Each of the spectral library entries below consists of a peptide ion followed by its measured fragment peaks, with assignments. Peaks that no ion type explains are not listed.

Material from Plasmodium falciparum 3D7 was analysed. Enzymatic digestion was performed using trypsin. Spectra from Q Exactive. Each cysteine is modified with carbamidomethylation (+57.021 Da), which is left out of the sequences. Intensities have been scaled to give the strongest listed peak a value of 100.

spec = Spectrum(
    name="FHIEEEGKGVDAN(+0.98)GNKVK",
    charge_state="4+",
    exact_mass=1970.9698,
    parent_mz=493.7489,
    mass_to_charge=[147.11, 228.17, 243.15, 246.18, 257.14, 285.14, 342.21, 374.28, 398.22, 488.32, 527.26, 545.34, 656.31, 660.37, 731.41, 846.44, 1241.59],
    abundance=[38, 4, 9, 12, 22, 100, 3, 9, 23, 7, 9, 33, 12, 40, 10, 8, 7],
    ion=["y1", "y2-H2O", "internal GKG", "y2", "a2", "b2", "internal NKV", "y3", "b3", "y4", "b4", "y5", "b5", "y6", "y7", "y8", "b11"]
)
Chance of being right: 0.99